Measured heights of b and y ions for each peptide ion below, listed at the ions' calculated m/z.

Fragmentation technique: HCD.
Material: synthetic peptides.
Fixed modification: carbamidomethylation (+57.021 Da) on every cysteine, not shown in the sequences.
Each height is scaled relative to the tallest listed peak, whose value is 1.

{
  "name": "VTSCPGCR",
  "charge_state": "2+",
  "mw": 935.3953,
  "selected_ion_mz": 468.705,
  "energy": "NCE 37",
  "ms2": [[489.224,1.00,"y4"],[736.286,0.85,"y6"],[837.334,0.41,"y7"],[175.119,0.31,"y1"],[201.123,0.16,"b2"],[649.254,0.12,"y5"]]
}

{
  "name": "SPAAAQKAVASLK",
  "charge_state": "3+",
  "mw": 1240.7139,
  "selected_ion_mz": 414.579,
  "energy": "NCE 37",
  "ms2": [[147.113,1.00,"y1"],[588.372,0.58,"y6"],[418.266,0.48,"y4"],[347.229,0.41,"y3"],[517.334,0.38,"y5"],[260.197,0.36,"y2"],[185.092,0.33,"b2"],[716.466,0.20,"y7"],[256.129,0.18,"b3"],[327.166,0.14,"b4"],[458.285,0.11,"y9^2+"],[398.203,0.09,"b5"],[493.803,0.09,"y10^2+"],[915.562,0.07,"y9"],[844.525,0.06,"y8"]]
}

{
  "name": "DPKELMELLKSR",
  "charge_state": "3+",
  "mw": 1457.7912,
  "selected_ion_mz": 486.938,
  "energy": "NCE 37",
  "ms2": [[390.246,1.00,"y3"],[503.330,0.98,"y4"],[616.414,0.55,"y5"],[745.457,0.51,"y6"],[623.863,0.50,"y10^2+"],[175.119,0.43,"y1"],[559.816,0.35,"y9^2+"],[876.497,0.34,"y7"],[262.151,0.30,"y2"],[438.752,0.21,"y7^2+"],[989.581,0.19,"y8"],[583.309,0.16,"b5"],[495.294,0.16,"y8^2+"],[308.711,0.13,"y5^2+"],[373.232,0.11,"y6^2+"],[252.169,0.11,"y4^2+"],[1118.624,0.09,"y9"],[843.392,0.09,"b7"],[470.225,0.09,"b4"],[714.349,0.08,"b6"],[341.182,0.05,"b3"],[213.087,0.05,"b2"],[672.389,0.04,"y11^2+"],[195.627,0.03,"y3^2+"],[956.476,0.02,"b8"]]
}

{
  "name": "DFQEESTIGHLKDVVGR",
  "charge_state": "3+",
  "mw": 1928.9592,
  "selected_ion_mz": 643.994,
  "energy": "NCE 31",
  "ms2": [[770.410,1.00,"y14^2+"],[705.889,0.68,"y13^2+"],[641.367,0.59,"y12^2+"],[834.439,0.38,"y15^2+"],[490.785,0.28,"y9^2+"],[980.564,0.25,"y9"],[263.103,0.22,"b2"],[597.851,0.20,"y11^2+"],[430.277,0.19,"y4"],[547.327,0.18,"y10^2+"],[673.399,0.18,"y6"],[545.304,0.17,"y5"],[786.483,0.13,"y7"],[462.275,0.13,"y8^2+"],[391.161,0.12,"b3"],[923.542,0.09,"y8"],[520.204,0.06,"b4"],[232.140,0.06,"y2"],[331.209,0.05,"y3"],[1093.648,0.04,"y10"],[175.119,0.03,"y1"],[649.246,0.02,"b5"],[1281.727,0.02,"y12"],[393.745,0.02,"y7^2+"]]
}